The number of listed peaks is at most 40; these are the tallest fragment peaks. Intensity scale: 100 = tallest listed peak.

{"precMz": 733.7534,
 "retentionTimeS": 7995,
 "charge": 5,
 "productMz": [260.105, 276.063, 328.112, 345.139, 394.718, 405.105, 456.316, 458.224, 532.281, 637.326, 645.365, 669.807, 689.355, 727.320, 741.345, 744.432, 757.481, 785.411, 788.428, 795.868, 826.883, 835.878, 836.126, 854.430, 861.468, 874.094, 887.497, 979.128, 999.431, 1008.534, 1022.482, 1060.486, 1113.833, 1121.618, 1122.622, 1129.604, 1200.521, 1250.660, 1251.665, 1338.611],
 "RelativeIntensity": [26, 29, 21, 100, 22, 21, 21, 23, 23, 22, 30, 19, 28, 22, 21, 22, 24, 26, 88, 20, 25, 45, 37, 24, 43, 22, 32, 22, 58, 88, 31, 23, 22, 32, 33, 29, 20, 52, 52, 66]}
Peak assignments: y9 at 999.431 | y12 +PEL at 1338.611 | y12++ at 669.807 | y15++ +GEK at 826.883 | y23+++ at 874.094 | y26+++ +GEE at 979.128 | y28+++ +DE at 1060.486 | y29+++ +C[Carbamidomethyl] at 1113.833
What it could be:
1. LLVC[Carbamidomethyl]DEGEEPERMLEVLGEKPELPEAHSDDTK - 0.60

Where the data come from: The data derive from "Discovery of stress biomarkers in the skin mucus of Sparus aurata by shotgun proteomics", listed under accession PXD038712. The sample was prepared from Sparus aurata. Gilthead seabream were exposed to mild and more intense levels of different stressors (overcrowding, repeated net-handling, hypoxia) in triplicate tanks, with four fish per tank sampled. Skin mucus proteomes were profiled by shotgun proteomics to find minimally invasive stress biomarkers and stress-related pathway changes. The sample: material: skin mucus; treatment: hypoxia. For digestion, trypsin was used. Recorded on Q Exactive.